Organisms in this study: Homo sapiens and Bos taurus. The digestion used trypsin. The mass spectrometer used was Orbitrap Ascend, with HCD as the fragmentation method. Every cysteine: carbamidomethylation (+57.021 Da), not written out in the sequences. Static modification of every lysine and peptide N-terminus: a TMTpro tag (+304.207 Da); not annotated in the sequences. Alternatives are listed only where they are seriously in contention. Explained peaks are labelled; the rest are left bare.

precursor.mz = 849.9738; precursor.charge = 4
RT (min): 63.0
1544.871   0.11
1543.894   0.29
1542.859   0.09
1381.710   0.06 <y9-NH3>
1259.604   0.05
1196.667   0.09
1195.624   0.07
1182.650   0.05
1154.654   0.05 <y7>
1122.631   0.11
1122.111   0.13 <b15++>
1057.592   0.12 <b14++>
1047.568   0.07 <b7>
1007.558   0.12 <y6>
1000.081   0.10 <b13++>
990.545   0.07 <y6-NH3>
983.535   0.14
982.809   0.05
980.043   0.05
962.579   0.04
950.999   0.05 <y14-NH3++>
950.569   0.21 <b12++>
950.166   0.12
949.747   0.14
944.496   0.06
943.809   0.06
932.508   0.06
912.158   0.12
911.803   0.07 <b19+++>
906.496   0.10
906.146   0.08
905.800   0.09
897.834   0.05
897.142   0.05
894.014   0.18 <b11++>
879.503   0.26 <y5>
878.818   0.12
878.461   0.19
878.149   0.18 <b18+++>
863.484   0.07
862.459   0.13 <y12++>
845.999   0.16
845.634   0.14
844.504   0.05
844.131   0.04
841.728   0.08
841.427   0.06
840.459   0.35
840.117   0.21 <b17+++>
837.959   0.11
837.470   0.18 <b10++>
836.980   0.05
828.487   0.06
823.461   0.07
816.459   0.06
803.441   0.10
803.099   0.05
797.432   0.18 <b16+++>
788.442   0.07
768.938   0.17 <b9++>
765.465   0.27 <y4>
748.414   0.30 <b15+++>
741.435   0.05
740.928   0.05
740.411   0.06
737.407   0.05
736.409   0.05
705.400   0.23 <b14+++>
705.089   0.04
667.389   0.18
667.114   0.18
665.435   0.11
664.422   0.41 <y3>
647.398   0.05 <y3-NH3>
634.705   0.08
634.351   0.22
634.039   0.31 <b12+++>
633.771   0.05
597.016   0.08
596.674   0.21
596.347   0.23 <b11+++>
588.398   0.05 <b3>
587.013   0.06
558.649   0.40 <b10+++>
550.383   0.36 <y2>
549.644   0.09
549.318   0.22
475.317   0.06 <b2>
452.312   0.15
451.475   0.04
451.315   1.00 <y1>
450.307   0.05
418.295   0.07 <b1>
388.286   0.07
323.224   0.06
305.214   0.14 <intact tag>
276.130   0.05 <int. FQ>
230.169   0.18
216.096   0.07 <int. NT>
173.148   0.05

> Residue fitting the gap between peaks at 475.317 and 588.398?
The gap equals 113.081 and corresponds to leucine or isoleucine (L/I), which has a residue mass of 113.084.

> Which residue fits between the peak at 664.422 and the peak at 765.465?
The separation is 101.043, consistent with threonine (T) at residue mass 101.048.

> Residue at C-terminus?
Lysine [K].

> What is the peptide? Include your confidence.
LGIQTDDKGHIIVDEFQNTNVK
How sure: 0.99

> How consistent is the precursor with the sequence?
Error -6.2 ppm vs. calculated m/z 849.9790.

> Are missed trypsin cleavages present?
Total missed: 1 (after K8).

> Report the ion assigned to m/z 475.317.
The peak at m/z 475.317 comes from b2, that is, the first 2 residues (LG), charge 1+.

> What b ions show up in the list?
b1, b2, b3, b7, b9, b10, b11, b12, b13, b14, b15, b16, b17, b18 and b19.